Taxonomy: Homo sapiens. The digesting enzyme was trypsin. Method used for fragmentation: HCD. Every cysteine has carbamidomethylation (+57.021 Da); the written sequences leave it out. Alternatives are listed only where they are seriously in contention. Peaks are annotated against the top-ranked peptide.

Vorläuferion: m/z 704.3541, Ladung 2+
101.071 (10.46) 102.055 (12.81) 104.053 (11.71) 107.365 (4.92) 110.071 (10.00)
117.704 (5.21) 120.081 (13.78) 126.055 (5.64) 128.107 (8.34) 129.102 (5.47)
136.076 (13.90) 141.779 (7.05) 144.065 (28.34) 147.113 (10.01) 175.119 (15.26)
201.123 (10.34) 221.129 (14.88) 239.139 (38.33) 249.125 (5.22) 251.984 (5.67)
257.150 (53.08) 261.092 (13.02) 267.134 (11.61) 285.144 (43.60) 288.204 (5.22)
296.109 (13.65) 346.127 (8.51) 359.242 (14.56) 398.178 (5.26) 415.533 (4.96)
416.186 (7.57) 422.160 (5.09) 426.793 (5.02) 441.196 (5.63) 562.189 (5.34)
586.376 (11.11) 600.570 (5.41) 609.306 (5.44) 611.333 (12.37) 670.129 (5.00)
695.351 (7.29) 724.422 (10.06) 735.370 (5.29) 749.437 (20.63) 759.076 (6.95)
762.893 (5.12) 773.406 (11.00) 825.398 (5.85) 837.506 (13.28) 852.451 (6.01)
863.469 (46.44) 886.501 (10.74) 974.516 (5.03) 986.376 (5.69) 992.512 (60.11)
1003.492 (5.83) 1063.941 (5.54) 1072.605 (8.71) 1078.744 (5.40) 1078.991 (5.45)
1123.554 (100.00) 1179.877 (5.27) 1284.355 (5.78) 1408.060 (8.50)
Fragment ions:
175.119,y1 +R
288.204,y2 +L
359.242,y3 +A
586.376,y5 +NI
749.437,y6 +Y
863.469,y7 +N
992.512,y8 +E
1123.554,y9 +M
285.144,b2 +[Acetyl]-EI
416.186,b3 +M
974.516,y8-H2O
267.134,b2-H2O
398.178,b3-H2O
144.065,a1
257.150,a2
695.351,precursor-H2O(2+)
261.092,int ME
102.055,immonium E
104.053,immonium M
136.076,immonium Y
Sequence: [Acetyl]-EIMENYNIALR
Match confidence: 99%
Formula: C61H98N16O20S
Calculated mass: 1406.6864 Da
Intensity explained: 57%
Bonds covered: 8 of 10
Residues whose order the peaks leave open: E1-I2, N7-I8